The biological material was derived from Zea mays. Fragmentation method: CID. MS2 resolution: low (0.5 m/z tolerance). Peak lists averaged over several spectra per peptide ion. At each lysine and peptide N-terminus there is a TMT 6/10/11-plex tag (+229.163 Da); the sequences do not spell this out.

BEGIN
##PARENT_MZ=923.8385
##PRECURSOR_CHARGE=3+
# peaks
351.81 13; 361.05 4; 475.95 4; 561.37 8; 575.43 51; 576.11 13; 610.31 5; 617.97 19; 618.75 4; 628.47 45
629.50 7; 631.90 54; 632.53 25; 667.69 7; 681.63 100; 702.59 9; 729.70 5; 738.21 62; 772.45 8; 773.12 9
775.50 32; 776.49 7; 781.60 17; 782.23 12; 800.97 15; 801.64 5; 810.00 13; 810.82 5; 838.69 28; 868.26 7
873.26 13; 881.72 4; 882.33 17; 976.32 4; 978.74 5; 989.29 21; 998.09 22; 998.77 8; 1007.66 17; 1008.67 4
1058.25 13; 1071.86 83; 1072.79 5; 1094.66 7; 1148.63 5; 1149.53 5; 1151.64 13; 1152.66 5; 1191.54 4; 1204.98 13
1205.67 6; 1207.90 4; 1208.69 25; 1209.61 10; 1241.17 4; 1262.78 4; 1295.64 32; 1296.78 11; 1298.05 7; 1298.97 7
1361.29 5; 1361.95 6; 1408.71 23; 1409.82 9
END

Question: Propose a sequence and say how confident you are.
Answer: {"KDLYGNIVLSGGSTMFPGIADR": 0.99}

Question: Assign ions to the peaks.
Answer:
m/z 681.63: b8++
m/z 1071.86: b16++
m/z 738.21: b9++
m/z 631.90: b7++
m/z 575.43: b6++
m/z 628.47: y6
m/z 775.50: y7
m/z 1295.64: y13
m/z 838.69: b12++
m/z 1208.69: y12
m/z 1408.71: y14
m/z 998.09: b15++
m/z 989.29: b15-H2O++
m/z 882.33: b13++
m/z 1007.66: y9
m/z 781.60: b10++
m/z 800.97: b11-H2O++
m/z 351.81: b2++
m/z 1151.64: y11
m/z 810.00: b11++
m/z 873.26: b13-H2O++
m/z 1296.78: y13 iso1
m/z 1209.61: y12 iso1
m/z 1409.82: y14 iso1
m/z 702.59: b2
m/z 629.50: y6 iso1
m/z 1094.66: y10
m/z 868.26: y17++
m/z 776.49: y7 iso1
m/z 1361.95: b8
m/z 978.74: b4
m/z 1148.63: b18++
m/z 1152.66: y11 iso1
m/z 1008.67: y9 iso1
m/z 1262.78: b7

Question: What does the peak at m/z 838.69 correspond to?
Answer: m/z 838.69: b12++, the first 12 residues (KDLYGNIVLSGG), charge 2+.

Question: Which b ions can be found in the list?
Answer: b2, b4, b6, b7, b8, b9, b10, b11, b12, b13, b15, b16 and b18.

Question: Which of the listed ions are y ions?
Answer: y6, y7, y9, y10, y11, y12, y13, y14 and y17.